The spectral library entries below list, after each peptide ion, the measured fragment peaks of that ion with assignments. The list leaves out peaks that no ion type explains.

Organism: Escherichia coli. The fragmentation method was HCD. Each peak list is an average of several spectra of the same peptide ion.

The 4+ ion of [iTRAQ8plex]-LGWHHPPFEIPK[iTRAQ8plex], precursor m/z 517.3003
1) 935.521 18 b5
2) 907.526 15 a5
3) 798.461 31 b4
4) 770.464 12 a4
5) 703.376 9 b9++
6) 661.400 15 b3
7) 633.407 9 a3
8) 548.374 65 y2
9) 475.322 13 b2
10) 471.228 47 int PPFE
11) 468.264 21 b5++
12) 451.319 92 y1
13) 418.297 27 b1
14) 374.175 14 int PFE
15) 342.184 14 int PPF
16) 305.212 25 whole tag
17) 274.690 62 y2++
18) 159.093 12 immonium W
19) 110.073 100 immonium H
20) 102.056 22 immonium E
Confidence in the match: 99%

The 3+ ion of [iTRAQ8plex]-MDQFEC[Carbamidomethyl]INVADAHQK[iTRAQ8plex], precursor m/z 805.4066
1) 1228.554 13 b7
2) 1186.637 14 y8
3) 1115.481 31 b6
4) 973.540 26 y6
5) 955.446 43 b5
6) 902.507 19 y5
7) 826.405 26 b4
8) 787.479 19 y4
9) 716.434 24 y3
10) 679.338 44 b3
11) 579.376 36 y2
12) 562.348 30 y2-NH3
13) 551.279 50 b2
14) 451.317 78 y1
15) 436.252 36 b1
16) 394.241 12 y4++
17) 358.721 32 y3++
18) 305.210 43 whole tag
19) 133.043 50 immonium C(cam)
20) 110.072 100 immonium H
21) 101.071 14 immonium Q
Confidence in the match: 99%

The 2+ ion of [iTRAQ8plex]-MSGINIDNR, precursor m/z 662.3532
1) 1035.546 15 b7
2) 888.457 22 y8
3) 807.435 10 b5
4) 801.426 6 y7
5) 693.387 6 b4
6) 653.845 5 precursor-NH3++
7) 631.314 5 y5
8) 580.299 8 b3
9) 523.283 5 b2
10) 436.251 21 b1
11) 408.256 5 a1
12) 404.190 3 y3
13) 305.210 15 whole tag
14) 289.163 100 y2
15) 272.136 20 y2-NH3
16) 175.120 37 y1
17) 158.093 8 y1-NH3
Confidence in the match: 99%

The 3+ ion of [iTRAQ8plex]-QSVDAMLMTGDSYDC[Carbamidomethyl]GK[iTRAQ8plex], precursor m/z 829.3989
1) 1306.586 8 y9
2) 1205.543 11 y8
3) 1180.592 14 b8
4) 1049.567 58 b7
5) 1033.491 13 y6
6) 946.462 16 y5
7) 936.482 100 b6
8) 908.488 8 a6
9) 805.442 95 b5
10) 783.401 47 y4
11) 734.404 54 b4
12) 668.374 42 y3
13) 619.374 13 b3
14) 520.305 16 b2
15) 508.342 40 y2
16) 502.293 7 b2-H2O
17) 451.321 36 y1
18) 433.273 40 b1
19) 305.212 27 whole tag
20) 274.106 13 int TGD
21) 233.096 12 int MT
22) 203.068 7 int DS
23) 159.078 9 int TG
24) 136.077 42 immonium Y
25) 133.044 7 immonium C(cam)
26) 104.054 96 immonium M
Confidence in the match: 99%

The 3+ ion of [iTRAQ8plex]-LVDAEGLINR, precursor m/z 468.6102
1) 889.485 7 b6
2) 887.458 11 y8
3) 772.438 10 y7
4) 703.431 10 b4
5) 701.399 16 y6
6) 632.393 46 b3
7) 572.355 60 y5
8) 517.363 18 b2
9) 515.332 8 y4
10) 489.367 5 a2
11) 418.296 100 b1
12) 402.249 38 y3
13) 390.300 11 a1
14) 305.210 22 whole tag
15) 289.163 24 y2
16) 272.138 21 y2-NH3
17) 215.103 11 int VD
18) 201.087 6 int AE
19) 187.073 13 int DA
20) 175.120 48 y1
21) 173.093 8 int AE-CO
22) 159.077 20 int DA-CO
23) 158.093 11 y1-NH3
24) 102.056 31 immonium E
Confidence in the match: 99%